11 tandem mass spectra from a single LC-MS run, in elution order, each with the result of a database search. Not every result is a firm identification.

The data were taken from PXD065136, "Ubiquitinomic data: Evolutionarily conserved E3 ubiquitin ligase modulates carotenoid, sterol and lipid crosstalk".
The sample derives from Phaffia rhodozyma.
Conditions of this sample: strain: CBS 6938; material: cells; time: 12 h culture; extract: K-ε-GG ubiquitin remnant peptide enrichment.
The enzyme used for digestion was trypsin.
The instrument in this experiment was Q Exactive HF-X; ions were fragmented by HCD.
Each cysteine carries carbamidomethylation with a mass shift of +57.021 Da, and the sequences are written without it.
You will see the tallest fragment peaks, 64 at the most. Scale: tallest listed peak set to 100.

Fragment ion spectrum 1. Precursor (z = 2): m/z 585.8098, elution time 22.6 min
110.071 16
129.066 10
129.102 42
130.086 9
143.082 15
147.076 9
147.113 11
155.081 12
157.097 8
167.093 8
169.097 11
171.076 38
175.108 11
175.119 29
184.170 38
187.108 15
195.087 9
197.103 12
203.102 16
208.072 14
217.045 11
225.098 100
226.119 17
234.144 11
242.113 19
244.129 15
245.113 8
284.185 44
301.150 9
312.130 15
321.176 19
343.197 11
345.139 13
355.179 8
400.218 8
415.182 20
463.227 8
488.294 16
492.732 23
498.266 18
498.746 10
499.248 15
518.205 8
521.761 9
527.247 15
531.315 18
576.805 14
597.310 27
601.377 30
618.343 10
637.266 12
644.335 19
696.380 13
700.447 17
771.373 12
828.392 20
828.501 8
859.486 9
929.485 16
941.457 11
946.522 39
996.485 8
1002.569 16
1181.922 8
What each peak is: y1 147.11 | y2 234.14 | y3 321.18 | y5 531.32 | y6 618.34 | y8 859.49 | y9 946.52 | b2 225.10 | b3 312.13 | y1-H2O 129.10 | y1-NH3 130.09 | y9-NH3 929.49 | a2 197.10 | parent-H2O^2+ 576.81 | imm(H) 110.07
Best candidate: SHSLQSPISSK
Estimated confidence: 0.99
Modified residues: none
Precursor mass error: +0.9 ppm
Explained intensity: 31%
Source protein: Vacuolar assembly/sorting protein VPS9 (A0A0F7STD1)
Location: 541-551
Species: Phaffia rhodozyma
Measured neutral mass: 1169.605 Da

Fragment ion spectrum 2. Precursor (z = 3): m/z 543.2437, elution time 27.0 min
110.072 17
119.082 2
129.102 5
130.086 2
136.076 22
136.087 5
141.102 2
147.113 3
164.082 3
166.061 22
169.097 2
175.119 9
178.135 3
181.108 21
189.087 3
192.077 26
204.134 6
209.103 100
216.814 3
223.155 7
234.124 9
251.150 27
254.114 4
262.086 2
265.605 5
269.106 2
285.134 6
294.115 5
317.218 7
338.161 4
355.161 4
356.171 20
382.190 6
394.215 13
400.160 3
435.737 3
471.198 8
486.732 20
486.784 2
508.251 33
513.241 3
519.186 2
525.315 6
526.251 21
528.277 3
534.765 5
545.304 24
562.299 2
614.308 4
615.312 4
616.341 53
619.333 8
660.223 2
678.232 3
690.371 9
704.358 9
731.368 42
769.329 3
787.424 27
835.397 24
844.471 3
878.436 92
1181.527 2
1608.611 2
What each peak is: y1 175.12 | y4 619.33 | y5 690.37 | y6 787.42 | y6^2+ 394.22 | b2 262.09 | b6 678.23 | b6-H2O 660.22 | imm(Y) 136.08
Best candidate: TCAQCGYPAAK[+114.0429]MR
Estimated confidence: 0.90
Modified residues: a diglycine remnant of ubiquitin on K11
Precursor mass error: +1.7 ppm
Explained intensity: 12%
Source protein: Ribosomal protein L37 (A0A0F7SK53)
Location: 33-45
Species: Phaffia rhodozyma
Measured neutral mass: 1626.709 Da

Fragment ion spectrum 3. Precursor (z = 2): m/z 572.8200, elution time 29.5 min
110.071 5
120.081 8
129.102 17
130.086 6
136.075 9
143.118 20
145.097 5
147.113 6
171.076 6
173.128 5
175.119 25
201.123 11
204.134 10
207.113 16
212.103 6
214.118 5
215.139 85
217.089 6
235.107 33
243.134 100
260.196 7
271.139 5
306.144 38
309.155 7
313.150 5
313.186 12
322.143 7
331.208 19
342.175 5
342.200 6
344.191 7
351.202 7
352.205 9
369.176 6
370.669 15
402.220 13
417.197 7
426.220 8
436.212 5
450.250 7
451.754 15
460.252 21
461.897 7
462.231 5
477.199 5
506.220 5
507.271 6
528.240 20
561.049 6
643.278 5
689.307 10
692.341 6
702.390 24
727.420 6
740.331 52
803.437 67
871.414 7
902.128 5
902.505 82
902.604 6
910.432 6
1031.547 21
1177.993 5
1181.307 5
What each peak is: y1 175.12 | y3 331.21 | y4 460.25 | y5 702.39 | y6 803.44 | y6^2+ 402.22 | y7 902.51 | y7^2+ 451.75 | y8 1031.55 | b2 243.13 | b3 342.20 | y8-H2O^2+ 507.27 | a2 215.14 | int(VT-CO) 173.13 | int(VT) 201.12 | int(TK[+114.0429]) 344.19
Best candidate: IEVTK[+114.0429]EGVR
Estimated confidence: 0.99
Modified residues: a diglycine remnant of ubiquitin on K5
Precursor mass error: +0.6 ppm
Explained intensity: 52%
Source protein: DNA sliding clamp PCNA (A0A0F7SJ74)
Location: 160-168
Species: Phaffia rhodozyma
Measured neutral mass: 1143.625 Da

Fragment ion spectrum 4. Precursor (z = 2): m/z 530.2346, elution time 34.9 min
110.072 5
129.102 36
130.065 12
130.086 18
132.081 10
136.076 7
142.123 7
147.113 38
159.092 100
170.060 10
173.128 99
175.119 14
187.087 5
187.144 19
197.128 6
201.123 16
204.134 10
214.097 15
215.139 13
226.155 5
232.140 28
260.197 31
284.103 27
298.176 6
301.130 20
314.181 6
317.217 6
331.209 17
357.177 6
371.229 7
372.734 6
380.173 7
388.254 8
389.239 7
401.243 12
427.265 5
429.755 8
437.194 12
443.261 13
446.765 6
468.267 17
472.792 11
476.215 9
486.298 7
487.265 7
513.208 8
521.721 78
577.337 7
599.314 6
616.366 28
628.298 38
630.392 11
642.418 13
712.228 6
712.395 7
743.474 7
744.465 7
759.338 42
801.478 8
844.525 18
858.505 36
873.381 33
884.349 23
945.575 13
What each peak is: y1 175.12 | y2 232.14 | y3 331.21 | y4 468.27 | y5 628.30 | y6 759.34 | y6^2+ 380.17 | y7 873.38 | y7^2+ 437.19 | b2 301.13 | y3-NH3 314.18 | b2-NH3 284.10 | b5-NH3 712.23 | parent-NH3^2+ 521.72 | imm(H) 110.07 | imm(W) 159.09
Best candidate: WNMCHVGR
Estimated confidence: 0.99
Modified residues: only the fixed ones
Precursor mass error: +0.8 ppm
Explained intensity: 40%
Source protein: Lysosomal & prostatic acid phosphatases (A0A0F7SR27)
Location: 60-67
Species: Phaffia rhodozyma
Measured neutral mass: 1058.455 Da

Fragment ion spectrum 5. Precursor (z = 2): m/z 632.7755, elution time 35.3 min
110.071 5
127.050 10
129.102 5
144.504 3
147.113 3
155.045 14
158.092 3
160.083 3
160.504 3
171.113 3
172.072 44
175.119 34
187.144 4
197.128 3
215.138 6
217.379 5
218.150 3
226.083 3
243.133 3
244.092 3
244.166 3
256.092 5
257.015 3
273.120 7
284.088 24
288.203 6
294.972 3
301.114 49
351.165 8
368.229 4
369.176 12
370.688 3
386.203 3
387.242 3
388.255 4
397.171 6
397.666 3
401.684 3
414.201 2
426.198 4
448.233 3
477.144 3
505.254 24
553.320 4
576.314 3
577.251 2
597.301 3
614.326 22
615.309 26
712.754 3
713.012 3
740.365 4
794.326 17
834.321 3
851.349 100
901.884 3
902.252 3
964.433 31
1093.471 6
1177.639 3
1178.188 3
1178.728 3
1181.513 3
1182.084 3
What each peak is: y1 175.12 | y2 288.20 | y3 448.23 | y4 505.25 | y6 794.33 | y6^2+ 397.67 | y7 851.35 | y8 964.43 | y9 1093.47 | b2 172.07 | b3 301.11 | b4 414.20 | y1-NH3 158.09 | y7-NH3 834.32 | b2-NH3 155.05 | b3-NH3 284.09 | b4-NH3 397.17 | a3 273.12 | a4 386.20 | int(LG) 171.11 | int(EL-CO) 215.14 | int(NE-H2O) 226.08 | int(EL) 243.13 | int(NE) 244.09
Best candidate: GNELGCEGCLR
Estimated confidence: 0.99
Modified residues: only the fixed ones
Precursor mass error: +2.2 ppm
Explained intensity: 67%
Source protein: histidinol-phosphate transaminase (A0A0F7SUF0)
Location: 368-378
Species: Phaffia rhodozyma
Measured neutral mass: 1263.536 Da

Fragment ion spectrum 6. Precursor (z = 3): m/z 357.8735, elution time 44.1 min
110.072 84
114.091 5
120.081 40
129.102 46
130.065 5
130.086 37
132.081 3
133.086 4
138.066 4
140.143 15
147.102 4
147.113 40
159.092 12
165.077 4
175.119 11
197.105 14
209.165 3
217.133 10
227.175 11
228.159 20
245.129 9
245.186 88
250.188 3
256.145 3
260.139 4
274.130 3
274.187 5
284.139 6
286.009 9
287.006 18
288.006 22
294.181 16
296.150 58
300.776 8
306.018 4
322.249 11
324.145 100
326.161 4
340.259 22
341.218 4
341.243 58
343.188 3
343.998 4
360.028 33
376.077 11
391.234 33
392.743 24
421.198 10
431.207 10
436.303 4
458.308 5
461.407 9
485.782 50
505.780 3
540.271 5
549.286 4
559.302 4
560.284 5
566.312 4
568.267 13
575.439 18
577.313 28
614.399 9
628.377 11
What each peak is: y1 175.12 | y2 274.19 | y6 628.38 | y7^2+ 392.74 | y8^2+ 485.78 | a2 260.14 | imm(W) 159.09
Best candidate: TWRPGSLVR
Estimated confidence: 0.90
Modified residues: none
Precursor mass error: +0.1 ppm
Explained intensity: 10%
Source protein: Guanine nucleotide-binding protein-like 1 (A0A0F7SUY2)
Location: 502-510
Species: Phaffia rhodozyma
Measured neutral mass: 1070.599 Da

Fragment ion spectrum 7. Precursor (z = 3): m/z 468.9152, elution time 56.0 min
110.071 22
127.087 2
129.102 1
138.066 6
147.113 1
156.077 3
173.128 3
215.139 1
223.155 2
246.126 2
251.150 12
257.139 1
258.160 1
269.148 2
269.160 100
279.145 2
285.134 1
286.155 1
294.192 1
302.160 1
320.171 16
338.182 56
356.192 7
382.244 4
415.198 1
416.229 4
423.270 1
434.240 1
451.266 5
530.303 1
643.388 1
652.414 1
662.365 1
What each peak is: y1 147.11 | y4 662.37 | b2 286.16 | b3 415.20 | y1-H2O 129.10 | a2 258.16
Best candidate: VWELSQCK[+114.0429]LK
Estimated confidence: 0.85
Could also be: anything else (0.15)
Modified residues: a diglycine remnant of ubiquitin on K8
Precursor mass error: +0.5 ppm
Explained intensity: 3%
Source protein: G protein beta subunit-like protein (A0A0F7SLI5)
Location: 205-214
Species: Phaffia rhodozyma
Measured neutral mass: 1403.724 Da

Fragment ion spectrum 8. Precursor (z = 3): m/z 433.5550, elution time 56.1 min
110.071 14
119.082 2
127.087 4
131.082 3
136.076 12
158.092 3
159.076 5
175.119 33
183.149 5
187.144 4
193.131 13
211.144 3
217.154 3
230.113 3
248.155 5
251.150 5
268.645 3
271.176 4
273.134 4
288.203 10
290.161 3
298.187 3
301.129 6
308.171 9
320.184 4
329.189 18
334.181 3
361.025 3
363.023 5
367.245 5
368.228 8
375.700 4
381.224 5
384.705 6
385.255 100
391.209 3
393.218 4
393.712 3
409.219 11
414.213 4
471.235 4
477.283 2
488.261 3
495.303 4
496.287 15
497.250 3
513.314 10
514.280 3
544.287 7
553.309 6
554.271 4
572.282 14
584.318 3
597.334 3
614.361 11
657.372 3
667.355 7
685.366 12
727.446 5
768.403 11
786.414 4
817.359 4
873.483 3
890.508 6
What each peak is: y1 175.12 | y6 817.36 | y1-NH3 158.09 | a2 127.09 | imm(H) 110.07
Best candidate: GPTLIEDFHNR
Estimated confidence: 0.55
Could also be: PEHSHPTQPIR (0.20); anything else (0.25)
Another sequence also explains some of the peaks.
Measured neutral mass: 1297.643 Da

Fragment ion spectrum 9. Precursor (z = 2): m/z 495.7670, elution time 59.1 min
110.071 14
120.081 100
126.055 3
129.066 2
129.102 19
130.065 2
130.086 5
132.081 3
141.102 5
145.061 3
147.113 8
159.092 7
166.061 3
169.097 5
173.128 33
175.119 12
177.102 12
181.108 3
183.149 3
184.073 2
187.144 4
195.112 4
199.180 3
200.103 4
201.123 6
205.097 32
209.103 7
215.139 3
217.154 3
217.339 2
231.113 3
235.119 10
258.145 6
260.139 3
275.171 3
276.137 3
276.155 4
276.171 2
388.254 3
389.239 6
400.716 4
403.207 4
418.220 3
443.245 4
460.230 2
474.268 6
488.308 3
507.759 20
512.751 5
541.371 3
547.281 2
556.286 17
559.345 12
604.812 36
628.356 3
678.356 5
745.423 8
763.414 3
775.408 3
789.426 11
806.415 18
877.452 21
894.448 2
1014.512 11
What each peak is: y1 147.11 | y2 276.16 | y3 389.24 | y4 488.31 | y5 559.35 | y6 745.42 | b2 145.06 | y1-H2O 129.10 | y1-NH3 130.09 | y2-H2O 258.15 | y8-H2O^2+ 443.25 | imm(W) 159.09
Best candidate: SGTWAVLEK
Estimated confidence: 0.90
Modified residues: none
Precursor mass error: +1.3 ppm
Explained intensity: 15%
Source protein: Uncharacterized conserved protein (A0A0F7SP27)
Location: 196-204
Species: Phaffia rhodozyma
Measured neutral mass: 989.519 Da
Probable co-eluting peptide: FGAPPHAGAGFGLER, charge 3, m/z 495.25; its peaks: y1 175.12 | b2 205.10 | y4 474.27 | y6 678.36 | y8 806.42 | y9 877.45 | y10 1014.51

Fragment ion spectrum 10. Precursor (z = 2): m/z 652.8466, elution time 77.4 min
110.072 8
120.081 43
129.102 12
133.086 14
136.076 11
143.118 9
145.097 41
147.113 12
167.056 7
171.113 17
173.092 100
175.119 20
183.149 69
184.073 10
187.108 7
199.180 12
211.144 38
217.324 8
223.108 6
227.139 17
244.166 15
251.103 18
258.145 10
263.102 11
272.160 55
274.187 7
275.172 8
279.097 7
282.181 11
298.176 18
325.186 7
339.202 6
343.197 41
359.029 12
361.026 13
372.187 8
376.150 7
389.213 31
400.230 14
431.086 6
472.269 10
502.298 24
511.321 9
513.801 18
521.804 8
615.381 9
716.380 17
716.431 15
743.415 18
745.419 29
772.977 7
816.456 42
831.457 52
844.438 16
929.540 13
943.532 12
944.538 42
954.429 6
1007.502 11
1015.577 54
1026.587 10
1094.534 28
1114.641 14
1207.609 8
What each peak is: y1 175.12 | y2 274.19 | y7 745.42 | y8 816.46 | y9 929.54 | y10 1026.59 | y10^2+ 513.80 | b2 279.10 | b3 376.15 | a2 251.10 | imm(Y) 136.08
Best candidate: DYPLAGTALEVR
Estimated confidence: 0.90
Modified residues: none
Precursor mass error: +1.1 ppm
Explained intensity: 15%
Source protein: Voltage-dependent ion-selective channel (A0A0F7SW09)
Location: 23-34
Species: Phaffia rhodozyma
Measured neutral mass: 1303.679 Da

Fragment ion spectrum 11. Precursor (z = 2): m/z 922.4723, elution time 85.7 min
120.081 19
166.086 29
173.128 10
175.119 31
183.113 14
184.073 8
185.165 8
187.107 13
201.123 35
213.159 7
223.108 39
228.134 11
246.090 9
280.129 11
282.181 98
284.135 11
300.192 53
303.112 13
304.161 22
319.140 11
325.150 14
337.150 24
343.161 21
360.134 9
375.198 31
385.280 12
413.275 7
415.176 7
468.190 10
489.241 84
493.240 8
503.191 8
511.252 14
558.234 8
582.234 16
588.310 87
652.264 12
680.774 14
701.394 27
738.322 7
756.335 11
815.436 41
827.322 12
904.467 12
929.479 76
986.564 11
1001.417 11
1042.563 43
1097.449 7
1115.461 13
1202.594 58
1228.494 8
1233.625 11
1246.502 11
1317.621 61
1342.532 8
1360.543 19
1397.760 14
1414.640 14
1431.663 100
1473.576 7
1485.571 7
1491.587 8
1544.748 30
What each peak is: y1 175.12 | y2 304.16 | y3 375.20 | y4 489.24 | y5 588.31 | y6 701.39 | y7 815.44 | y8 929.48 | y9 1042.56 | y10 1202.59 | y11 1317.62 | y12 1431.66 | y13 1544.75 | b2 201.12 | b3 300.19 | b4 413.28 | y12-NH3 1414.64 | b2-H2O 183.11 | b3-H2O 282.18 | a2 173.13 | a4 385.28 | int(VL-CO) 185.17 | int(SV) 187.11 | int(VL) 213.16 | int(LN) 228.13 | int(LND) 343.16 | int(LNDC) 503.19
Best candidate: ISVLNDCLNNIVNAER
Estimated confidence: 0.99
Modified residues: only the fixed ones
Precursor mass error: +2.3 ppm
Explained intensity: 68%
Source protein: 40s ribosomal protein s22 (rps22, Q9UUP9)
Location: 4-19
Species: Phaffia rhodozyma
Measured neutral mass: 1842.930 Da